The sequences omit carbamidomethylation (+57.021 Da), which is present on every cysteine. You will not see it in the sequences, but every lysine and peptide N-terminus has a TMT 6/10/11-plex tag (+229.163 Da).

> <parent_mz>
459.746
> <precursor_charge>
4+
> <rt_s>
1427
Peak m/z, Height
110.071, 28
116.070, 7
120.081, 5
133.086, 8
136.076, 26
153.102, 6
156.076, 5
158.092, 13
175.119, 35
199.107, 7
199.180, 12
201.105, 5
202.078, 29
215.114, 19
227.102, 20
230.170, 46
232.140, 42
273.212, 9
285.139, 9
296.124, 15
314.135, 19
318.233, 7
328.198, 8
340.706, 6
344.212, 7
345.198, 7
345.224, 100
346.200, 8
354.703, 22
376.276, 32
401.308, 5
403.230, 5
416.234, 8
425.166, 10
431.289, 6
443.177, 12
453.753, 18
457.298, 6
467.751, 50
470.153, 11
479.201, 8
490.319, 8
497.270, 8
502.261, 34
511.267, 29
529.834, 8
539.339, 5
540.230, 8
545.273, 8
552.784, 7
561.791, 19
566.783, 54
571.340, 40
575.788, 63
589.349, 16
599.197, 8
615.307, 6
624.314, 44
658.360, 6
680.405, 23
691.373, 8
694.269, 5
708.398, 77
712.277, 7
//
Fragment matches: 110.07 (imm. H), 158.09 (y_1-NH3), 175.12 (y_1), 199.11 (int. PE-CO), 215.11 (y_2-NH3), 227.10 (int. PE), 230.17 (cleaved tag), 232.14 (y_2), 296.12 (int. PES-H2O), 314.14 (int. PES), 328.20 (y_3-NH3), 344.21 (b_1), 345.22 (y_3), 354.70 (b_4++), 403.23 (b_5++), 443.18 (int. PESE), 457.30 (b_2), 467.75 (b_6++), 502.26 (b_7-H2O++), 511.27 (b_7++), 540.23 (int. PESEP), 566.78 (b_8-H2O++), 571.34 (b_3), 575.79 (b_8++), 589.35 (y_5), 615.31 (b_9-H2O++), 624.31 (b_9++), 680.41 (a_4), 691.37 (b_4-NH3), 708.40 (b_4)
Likeliest peptide: NINHPESEPMIIGR - confident
Molecular formula: C76[13C]4H131N22[15N]O24S
Intensity explained: 72%
Bonds covered: 12 of 13
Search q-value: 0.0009
Observed mass: 1834.955 Da
Cleavage: one end was not made by the enzyme

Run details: Source species: Chryseobacterium sp. P567. Sample conditions: strain: WX1; material: cells; time: 24 h; medium: doxycycline degradation medium. Protease: trypsin. Acquisition details: instrument Orbitrap Exploris 480, fragmentation HCD.